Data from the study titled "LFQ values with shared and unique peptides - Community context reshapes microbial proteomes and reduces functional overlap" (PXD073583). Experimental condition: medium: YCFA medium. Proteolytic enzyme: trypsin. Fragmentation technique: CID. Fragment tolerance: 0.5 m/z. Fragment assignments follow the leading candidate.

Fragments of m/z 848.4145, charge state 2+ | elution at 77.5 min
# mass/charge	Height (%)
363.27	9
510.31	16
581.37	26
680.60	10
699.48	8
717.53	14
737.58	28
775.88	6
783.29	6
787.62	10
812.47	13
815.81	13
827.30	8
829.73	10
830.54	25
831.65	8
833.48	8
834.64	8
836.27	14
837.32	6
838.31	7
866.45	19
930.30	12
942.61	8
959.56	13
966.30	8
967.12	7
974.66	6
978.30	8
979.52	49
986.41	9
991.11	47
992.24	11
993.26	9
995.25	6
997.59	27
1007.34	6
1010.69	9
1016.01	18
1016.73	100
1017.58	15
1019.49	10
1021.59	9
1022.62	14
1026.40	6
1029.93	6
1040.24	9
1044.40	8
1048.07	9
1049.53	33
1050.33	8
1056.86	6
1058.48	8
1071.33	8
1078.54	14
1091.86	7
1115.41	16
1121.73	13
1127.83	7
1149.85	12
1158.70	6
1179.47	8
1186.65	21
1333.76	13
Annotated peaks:
363.27,y_3+
510.31,y_4+
581.37,y_5+
680.60,y_6+
737.58,y_7+
866.45,y_8+
979.52,y_9+
1078.54,y_10+
1149.85,y_11+
717.53,b_7+
830.54,b_8+
959.56,b_9+
1016.73,b_10+
1186.65,b_12+
1333.76,b_13+
699.48,b_7-H2O+
812.47,b_8-H2O+
942.61,b_9-NH3+
1158.70,a_12+
831.65,b_8+ iso1
1017.58,b_10+ iso1
Peptide call: ADMTQAVLEGVAFGMR (99%)
Matched intensity: 48%; Source protein: Xylulose kinase (xylB, A0A1M5ZXK1); Residues: 363-378; Species: Butyrivibrio fibrisolvens; Measured neutral mass: 1694.814 Da